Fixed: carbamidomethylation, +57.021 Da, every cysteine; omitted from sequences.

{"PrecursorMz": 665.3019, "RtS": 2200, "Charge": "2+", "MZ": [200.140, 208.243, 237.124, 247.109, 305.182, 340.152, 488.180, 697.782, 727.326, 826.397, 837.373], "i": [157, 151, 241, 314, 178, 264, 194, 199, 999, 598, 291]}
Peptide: QEVM[Oxidation]VGYSDSAK
Est. probability: 0.90
Theoretical neutral mass: 1328.5918 Da
Precursor error: -1.9 ppm
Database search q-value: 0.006
Assigned peaks: y(3) = 305.18 | y(7) = 727.33 | y(8) = 826.40 | y(2)-H2O = 200.14 | b(3)-NH3 = 340.15 | VM[Oxidation] internal = 247.11

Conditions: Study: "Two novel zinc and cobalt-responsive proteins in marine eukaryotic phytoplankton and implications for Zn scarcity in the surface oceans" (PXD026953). Conditions of this sample: organism: Thalassiosira pseudonana; strain: CCMP1335; material: whole cells; treatment: cobalt added (no zinc); time: log phase; medium: EDTA-buffered trace metal seawater medium. Peptides were generated by digestion with trypsin. Instrument = Q Exactive.